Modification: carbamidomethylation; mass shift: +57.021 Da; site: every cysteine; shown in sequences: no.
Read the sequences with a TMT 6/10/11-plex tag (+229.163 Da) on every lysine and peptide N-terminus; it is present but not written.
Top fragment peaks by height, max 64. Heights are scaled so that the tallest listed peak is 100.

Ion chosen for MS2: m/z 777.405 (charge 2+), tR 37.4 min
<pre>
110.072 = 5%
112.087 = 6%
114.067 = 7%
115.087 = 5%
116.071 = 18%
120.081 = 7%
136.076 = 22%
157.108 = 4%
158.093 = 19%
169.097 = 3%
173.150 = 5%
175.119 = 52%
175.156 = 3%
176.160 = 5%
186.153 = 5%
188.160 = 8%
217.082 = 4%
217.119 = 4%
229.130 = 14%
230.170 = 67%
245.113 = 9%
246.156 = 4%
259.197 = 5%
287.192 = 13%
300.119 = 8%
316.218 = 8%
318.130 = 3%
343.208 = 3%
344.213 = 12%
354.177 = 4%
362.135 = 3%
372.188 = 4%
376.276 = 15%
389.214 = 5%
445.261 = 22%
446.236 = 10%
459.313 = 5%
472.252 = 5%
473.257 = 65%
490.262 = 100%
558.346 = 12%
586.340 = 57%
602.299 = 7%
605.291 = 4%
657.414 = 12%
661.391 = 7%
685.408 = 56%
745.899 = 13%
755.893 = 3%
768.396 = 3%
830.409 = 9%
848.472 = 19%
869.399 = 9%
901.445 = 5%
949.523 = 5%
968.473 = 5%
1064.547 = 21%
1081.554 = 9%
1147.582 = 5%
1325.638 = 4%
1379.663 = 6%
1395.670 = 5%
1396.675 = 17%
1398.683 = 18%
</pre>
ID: GGELVYTDTE[Methyl]AR
Confidence in the match: 90%
Also possible: none in contention
PTMs: methylation on E10; Bonds covered: 11 of 11; Stretches of unproven order: none
Fragment annotation: 490.262 (y4), 230.170 (cleaved tag), 473.257 (b3), 586.340 (b4), 685.408 (b5), 175.119 (y1), 136.076 (immonium Y), 445.261 (a3), 1064.547 (b8), 158.093 (y1-NH3), 848.472 (b6), 229.130 (y2-NH3), 287.192 (b1), 344.213 (b2), 558.346 (a4), 657.414 (a5), 245.113 (int. TE[Methyl]), 869.399 (y7), 1081.554 (y9), 300.119 (int. TDT-H2O), 316.218 (a2), 112.087 (immonium R-NH3), 472.252 (y4-H2O), 968.473 (y8), 259.197 (a1), 389.214 (y3), 949.523 (b7), 1147.582 (b9-H2O), 217.082 (int. TD), 217.119 (int. TE[Methyl]-CO), 605.291 (y5), 372.188 (y3-NH3), 246.156 (y2), 157.108 (y1-H2O), 318.130 (int. TDT), 768.396 (p-H2O++)

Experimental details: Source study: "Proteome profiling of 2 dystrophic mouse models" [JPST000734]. The sample was prepared from Mus musculus. Sample details: strain: C57BL/6 background; material: tibialis anterior muscle; health: mixed: healthy and Duchenne muscular dystrophy models; time: 16 weeks of age; multiplexed genotypes: wild type, mdx, mdx52 (3 mice each); fraction: IEF fraction 32. The protease here was trypsin. These are HCD spectra acquired on Q Exactive.